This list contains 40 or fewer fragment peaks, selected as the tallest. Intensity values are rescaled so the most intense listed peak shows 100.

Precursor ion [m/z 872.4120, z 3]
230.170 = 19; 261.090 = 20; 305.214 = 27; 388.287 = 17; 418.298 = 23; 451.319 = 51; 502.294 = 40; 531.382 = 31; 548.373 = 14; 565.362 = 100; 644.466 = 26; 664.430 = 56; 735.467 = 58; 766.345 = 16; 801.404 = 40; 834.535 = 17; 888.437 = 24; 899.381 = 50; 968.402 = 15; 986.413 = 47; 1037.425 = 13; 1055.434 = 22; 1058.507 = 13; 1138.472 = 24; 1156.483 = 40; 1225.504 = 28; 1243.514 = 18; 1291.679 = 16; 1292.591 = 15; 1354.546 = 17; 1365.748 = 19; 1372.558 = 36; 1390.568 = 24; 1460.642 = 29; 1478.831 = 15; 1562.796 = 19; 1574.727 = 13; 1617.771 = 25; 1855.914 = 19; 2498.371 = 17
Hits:
- (tmtpro)-C(triox)GSPSDSSTSEMMEVAVNK(tmtpro) (confidence 35%)
Observed mass: 2614.214 Da
Ion assignments: 261.09: internal-EM; 305.21: cleaved tag; 451.32: y1; 565.36: y2; 664.43: y3; 735.47: y4; 834.54: y5; 968.40: b7-H2O; 986.41: b7; 1055.43: b8-H2O; 1156.48: b9-H2O; 1243.51: b10-H2O; 1372.56: b11-H2O; 1390.57: b11

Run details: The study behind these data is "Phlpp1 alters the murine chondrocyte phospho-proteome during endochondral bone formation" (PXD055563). The material is from Mus musculus. Sample details: material: chondrocytes; extract: phosphopeptide enriched (Fe-NTA); fraction: 03. The protease here was trypsin. Instrument | Orbitrap Fusion Lumos.